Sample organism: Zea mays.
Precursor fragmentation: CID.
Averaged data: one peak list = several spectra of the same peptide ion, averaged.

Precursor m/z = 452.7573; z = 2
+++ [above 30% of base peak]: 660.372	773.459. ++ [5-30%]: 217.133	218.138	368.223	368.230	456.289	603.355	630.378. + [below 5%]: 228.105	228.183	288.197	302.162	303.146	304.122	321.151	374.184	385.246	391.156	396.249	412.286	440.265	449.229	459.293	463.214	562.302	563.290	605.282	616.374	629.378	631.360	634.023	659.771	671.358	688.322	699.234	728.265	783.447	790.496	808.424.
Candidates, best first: {"MLGFAPIR": "99%"}
Modified residues: none | Chemical formula: C42H69N11O9S | Calculated mass: 903.5000 Da | Explained intensity: 69% | Backbone bonds with an ion: 6 of 7 | Order taken from the database: I7-R8
Interpreted peaks: {"217.13": "a2", "288.20": "y2", "302.16": "b3", "368.23": "y3-NH3", "385.25": "y3", "449.23": "b4", "456.29": "y4", "603.36": "y5", "660.37": "y6", "773.46": "y7"}